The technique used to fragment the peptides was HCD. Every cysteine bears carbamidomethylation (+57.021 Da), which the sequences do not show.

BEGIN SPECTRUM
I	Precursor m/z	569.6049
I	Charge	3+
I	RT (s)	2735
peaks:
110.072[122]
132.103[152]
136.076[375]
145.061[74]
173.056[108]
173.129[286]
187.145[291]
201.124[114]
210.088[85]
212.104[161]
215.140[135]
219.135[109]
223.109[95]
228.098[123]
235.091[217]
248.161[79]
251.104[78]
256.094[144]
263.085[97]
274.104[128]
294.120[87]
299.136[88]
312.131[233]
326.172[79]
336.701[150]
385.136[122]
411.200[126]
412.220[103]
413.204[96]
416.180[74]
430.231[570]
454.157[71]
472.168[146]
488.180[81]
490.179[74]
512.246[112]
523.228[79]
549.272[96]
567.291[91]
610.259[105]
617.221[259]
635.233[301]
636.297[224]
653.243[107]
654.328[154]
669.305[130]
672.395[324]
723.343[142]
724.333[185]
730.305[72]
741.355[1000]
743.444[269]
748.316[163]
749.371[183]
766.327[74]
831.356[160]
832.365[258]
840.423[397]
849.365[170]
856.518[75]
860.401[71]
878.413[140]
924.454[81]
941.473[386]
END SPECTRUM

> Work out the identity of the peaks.
132.103 y1 +L
219.135 y2 +S
430.231 y4 +PN
567.291 y5 +H
654.328 y6 +S
741.355 y7 +S
840.423 y8 +V
941.473 y9 +T
173.056 b2 +DG
274.104 b3 +T
490.179 b5 +ES
653.243 b6 +Y
766.327 b7 +L
201.124 y2-H2O
412.220 y4-H2O
413.204 y4-NH3
723.343 y7-H2O
724.333 y7-NH3
924.454 y9-NH3
256.094 b3-H2O
385.136 b4-H2O
472.168 b5-H2O
635.233 b6-H2O
748.316 b7-H2O
849.365 b8-H2O
145.061 a2
187.145 internal LT-CO
212.104 internal PN
215.140 internal LT
223.109 internal SY-CO
251.104 internal SY
294.120 internal SSH-H2O
299.136 internal PNS
312.131 internal SSH
411.200 internal VSSH
110.072 imm H
136.076 imm Y

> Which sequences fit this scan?
DGTESYLTVSSHPNSL [high]

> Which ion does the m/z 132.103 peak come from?
m/z 132.103 = y1; the last residue (L), charge 1+.

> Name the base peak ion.
m/z 741.355 is due to y7, that is, the last 7 residues (SSHPNSL), charge 1+.